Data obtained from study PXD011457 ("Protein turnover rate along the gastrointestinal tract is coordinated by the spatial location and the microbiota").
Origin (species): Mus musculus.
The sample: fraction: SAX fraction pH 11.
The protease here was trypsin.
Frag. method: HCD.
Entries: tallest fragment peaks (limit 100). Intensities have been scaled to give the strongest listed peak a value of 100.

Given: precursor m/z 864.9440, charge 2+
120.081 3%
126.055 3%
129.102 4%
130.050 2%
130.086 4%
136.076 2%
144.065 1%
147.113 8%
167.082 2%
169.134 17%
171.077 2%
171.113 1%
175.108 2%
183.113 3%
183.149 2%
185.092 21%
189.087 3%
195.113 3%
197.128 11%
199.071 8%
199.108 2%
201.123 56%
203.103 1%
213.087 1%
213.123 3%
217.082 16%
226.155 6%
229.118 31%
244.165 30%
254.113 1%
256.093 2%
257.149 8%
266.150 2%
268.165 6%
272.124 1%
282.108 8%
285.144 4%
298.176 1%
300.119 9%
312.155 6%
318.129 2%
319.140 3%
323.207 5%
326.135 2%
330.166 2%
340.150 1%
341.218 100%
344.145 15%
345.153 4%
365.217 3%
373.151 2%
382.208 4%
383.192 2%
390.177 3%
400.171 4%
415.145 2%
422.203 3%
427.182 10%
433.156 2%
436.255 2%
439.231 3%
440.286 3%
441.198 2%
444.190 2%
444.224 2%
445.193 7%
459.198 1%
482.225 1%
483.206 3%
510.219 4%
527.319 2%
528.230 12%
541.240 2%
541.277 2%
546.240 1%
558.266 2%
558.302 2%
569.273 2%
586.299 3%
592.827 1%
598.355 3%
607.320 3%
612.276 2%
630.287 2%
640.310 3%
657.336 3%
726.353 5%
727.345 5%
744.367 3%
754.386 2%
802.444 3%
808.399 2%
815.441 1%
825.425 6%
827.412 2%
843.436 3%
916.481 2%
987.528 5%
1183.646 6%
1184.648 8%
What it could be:
* DLDTTPVANGFASVPPK (99%)
PTMs: none
Calculated monoisotopic mass: 1727.8730 Da
Observed mass: 1727.873 Da
Explained peaks: [(120.08, "F immonium"), (129.10, "y1-H2O"), (130.09, "y1-NH3"), (147.11, "y1"), (169.13, "int(PV-CO)"), (171.11, "int(VA)"), (175.11, "int(TT-CO)"), (185.09, "int(TT-H2O)"), (189.09, "int(DT-CO)"), (195.11, "int(PP)"), (197.13, "int(PV)"), (199.07, "int(DT-H2O)"), (199.11, "int(TP)"), (201.12, "a2"), (203.10, "int(TT)"), (217.08, "int(DT)"), (226.16, "y2-H2O"), (229.12, "b2"), (244.17, "y2"), (268.17, "int(PVA)"), (298.18, "int(TPV)"), (300.12, "int(DTT-H2O)"), (312.16, "int(LDT-H2O)"), (318.13, "int(DTT)"), (319.14, "int(NGF)"), (323.21, "y3-H2O"), (326.14, "b3-H2O"), (330.17, "int(LDT)"), (341.22, "y3"), (344.15, "b3"), (382.21, "int(PVAN)"), (390.18, "int(ANGF)"), (427.18, "b4-H2O"), (439.23, "int(PVANG)"), (440.29, "y4"), (445.19, "b4"), (527.32, "y5"), (528.23, "b5-H2O"), (546.24, "b5"), (586.30, "int(PVANGF)"), (598.36, "y6"), (802.44, "y8"), (916.48, "y9"), (987.53, "y10"), (1183.65, "y12"), (1184.65, "y12 isotope")]